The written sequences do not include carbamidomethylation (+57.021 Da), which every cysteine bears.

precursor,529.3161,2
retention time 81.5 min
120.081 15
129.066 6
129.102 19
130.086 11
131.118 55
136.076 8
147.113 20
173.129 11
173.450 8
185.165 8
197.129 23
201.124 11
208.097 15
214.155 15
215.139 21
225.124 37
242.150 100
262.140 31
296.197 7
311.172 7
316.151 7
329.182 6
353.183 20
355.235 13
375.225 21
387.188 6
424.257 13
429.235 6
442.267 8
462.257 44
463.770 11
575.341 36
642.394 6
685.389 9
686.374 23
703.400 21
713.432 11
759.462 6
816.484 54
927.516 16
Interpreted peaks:
242.15  b2
816.48  y7
462.26  y4
225.12  b2-NH3
575.34  y5
262.14  y2
686.37  y6-NH3
703.40  y6
375.23  y3
147.11  y1
129.10  y1-H2O
927.52  y8-NH3
214.16  a2
355.24  b3
463.77  y8-H2O++
201.12  int(LS)
130.09  y1-NH3
173.13  int(LS-CO)
685.39  y6-H2O
442.27  int(IQLS)
311.17  int(QLS-H2O)
316.15  int(SLD)
329.18  int(QLS)
429.24  int(LSLD)
Best hit: LQIQLSLDK - firm
Elemental formula: C47H84N12O15; Precursor mass error: -0.2 ppm; Intensity explained: 70%; Bonds covered: 7 of 8; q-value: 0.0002; Source protein: C4-dicarboxylate anaerobic carrier (HMPREF0397_1069, D5RCY4); Protein positions: 71-79; Species: Fusobacterium nucleatum; Observed mass: 1056.618 Da; Order not fixed by the main ion series: L1-Q2

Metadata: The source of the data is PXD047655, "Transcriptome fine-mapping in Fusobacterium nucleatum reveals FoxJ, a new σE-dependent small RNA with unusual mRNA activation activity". The sample derives from Fusobacterium nucleatum subsp. nucleatum ATCC 23726. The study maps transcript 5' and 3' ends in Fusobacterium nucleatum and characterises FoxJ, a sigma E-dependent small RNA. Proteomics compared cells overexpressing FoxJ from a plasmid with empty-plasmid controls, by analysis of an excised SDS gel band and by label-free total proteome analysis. Sample details: strain: ATCC 23726; material: cells; genome: NZ_CP028109.1. Digestion enzyme: trypsin. The spectra come from Orbitrap Fusion, and fragmentation was by HCD.